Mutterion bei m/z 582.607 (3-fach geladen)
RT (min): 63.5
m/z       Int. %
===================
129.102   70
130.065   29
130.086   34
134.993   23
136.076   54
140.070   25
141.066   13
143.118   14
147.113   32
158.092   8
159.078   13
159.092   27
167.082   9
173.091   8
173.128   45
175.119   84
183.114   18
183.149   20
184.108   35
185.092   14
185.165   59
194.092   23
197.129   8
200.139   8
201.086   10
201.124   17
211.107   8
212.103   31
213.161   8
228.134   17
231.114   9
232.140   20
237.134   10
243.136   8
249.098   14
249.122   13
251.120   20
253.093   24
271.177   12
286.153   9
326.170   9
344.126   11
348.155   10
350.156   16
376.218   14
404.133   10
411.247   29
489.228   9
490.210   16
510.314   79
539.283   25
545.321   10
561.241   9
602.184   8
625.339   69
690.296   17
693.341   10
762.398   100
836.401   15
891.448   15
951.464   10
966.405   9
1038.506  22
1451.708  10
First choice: QTMFAEFEHDVHVR
Chance of being right: 0.99
Modified residues: none; Formula: C77H112N22O23S; Bond coverage: 8 of 13; Species: Priestia megaterium; Precursor neutral mass: 1744.799 Da; Order not fixed by the main ion series: Q1-M3, F4-E6, H12-V13
What each peak is: 158.092: y1-NH3, 175.119: y1, 212.103: b2-H2O, 344.126: b3-NH3, 348.155: FAE internal, 350.156: MFA internal, 411.247: y3, 490.210: b4-H2O, 510.314: y4, 561.241: b9²⁺, 625.339: y5, 690.296: b6-H2O, 693.341: y11²⁺, 762.398: y6, 891.448: y7, 966.405: b8-H2O, 1038.506: y8

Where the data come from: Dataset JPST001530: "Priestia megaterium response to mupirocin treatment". Derived from Priestia megaterium NBRC 15308 = ATCC 14581. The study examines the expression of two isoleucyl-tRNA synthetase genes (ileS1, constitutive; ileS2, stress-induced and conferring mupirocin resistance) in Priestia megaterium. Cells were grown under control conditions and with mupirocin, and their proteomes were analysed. Conditions of this sample: strain: NBRC 15308 (ATCC 14581). Protease used: trypsin. What were the spectra measured on? Q Exactive.